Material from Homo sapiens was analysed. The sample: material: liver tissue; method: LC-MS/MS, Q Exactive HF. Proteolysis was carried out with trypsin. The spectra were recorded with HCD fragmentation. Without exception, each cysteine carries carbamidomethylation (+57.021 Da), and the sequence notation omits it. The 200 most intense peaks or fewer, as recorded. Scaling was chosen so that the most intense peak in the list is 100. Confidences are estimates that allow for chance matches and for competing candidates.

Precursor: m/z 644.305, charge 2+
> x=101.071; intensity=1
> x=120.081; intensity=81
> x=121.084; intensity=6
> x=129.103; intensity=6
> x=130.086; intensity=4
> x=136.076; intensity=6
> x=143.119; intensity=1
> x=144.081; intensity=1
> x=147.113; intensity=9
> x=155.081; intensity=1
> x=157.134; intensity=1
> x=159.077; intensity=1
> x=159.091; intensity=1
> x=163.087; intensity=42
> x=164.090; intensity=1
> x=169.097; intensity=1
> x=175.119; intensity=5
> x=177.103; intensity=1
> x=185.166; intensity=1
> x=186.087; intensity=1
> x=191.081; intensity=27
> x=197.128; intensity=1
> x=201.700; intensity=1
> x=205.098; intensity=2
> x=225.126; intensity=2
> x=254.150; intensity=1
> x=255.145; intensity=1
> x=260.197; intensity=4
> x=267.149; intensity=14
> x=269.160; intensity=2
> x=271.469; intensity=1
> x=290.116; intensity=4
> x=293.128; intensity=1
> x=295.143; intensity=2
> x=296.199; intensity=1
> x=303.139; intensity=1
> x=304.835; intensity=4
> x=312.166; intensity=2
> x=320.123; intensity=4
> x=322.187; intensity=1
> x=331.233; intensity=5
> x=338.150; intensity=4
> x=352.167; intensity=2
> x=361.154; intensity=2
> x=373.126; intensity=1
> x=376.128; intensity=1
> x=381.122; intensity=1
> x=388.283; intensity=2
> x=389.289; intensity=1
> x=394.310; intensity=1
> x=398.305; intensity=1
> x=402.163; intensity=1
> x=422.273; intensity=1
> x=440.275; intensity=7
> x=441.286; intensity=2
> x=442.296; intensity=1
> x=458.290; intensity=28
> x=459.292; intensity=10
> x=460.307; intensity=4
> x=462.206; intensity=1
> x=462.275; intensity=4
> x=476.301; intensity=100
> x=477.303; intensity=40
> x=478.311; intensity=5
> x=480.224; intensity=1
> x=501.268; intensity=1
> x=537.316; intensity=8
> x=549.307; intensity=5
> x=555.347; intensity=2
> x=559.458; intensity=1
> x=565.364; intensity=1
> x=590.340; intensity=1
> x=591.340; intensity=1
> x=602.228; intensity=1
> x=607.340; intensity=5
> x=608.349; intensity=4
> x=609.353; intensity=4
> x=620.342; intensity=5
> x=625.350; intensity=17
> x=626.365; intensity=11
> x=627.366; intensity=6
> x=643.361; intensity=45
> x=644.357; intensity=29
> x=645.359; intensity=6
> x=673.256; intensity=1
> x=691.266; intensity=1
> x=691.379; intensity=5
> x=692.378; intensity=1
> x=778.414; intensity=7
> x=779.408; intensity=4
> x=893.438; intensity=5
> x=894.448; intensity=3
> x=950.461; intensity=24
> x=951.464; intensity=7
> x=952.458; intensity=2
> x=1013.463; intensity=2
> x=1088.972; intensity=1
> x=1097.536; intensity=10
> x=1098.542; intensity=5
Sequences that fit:
* [Carbamyl]-FFGDSAASMAIK | 0.99
Modifications: carbamylation on the N-terminus
Chemical formula: C57H86N14O18S
Matched intensity: 40%
Bonds covered: 11 of 11
Neutral mass: 1286.595 Da
Fragment assignments:
147.11: y1
260.20: y2
331.23: y3
462.28: y4
549.31: y5
620.34: y6
691.38: y7
778.41: y8
893.44: y9
950.46: y10
1097.54: y11
191.08: b1
338.15: b2
129.10: y1-18
130.09: y1-17
163.09: a1
159.08: internal SA
177.10: internal FG-28
205.10: internal FG
290.12: internal ASM
320.12: internal FGD
361.15: internal AASM
120.08: imm(F)
121.08: imm(F) isotope
164.09: a1 isotope
692.38: y7 isotope
894.45: y9 isotope
951.46: y10 isotope
1098.54: y11 isotope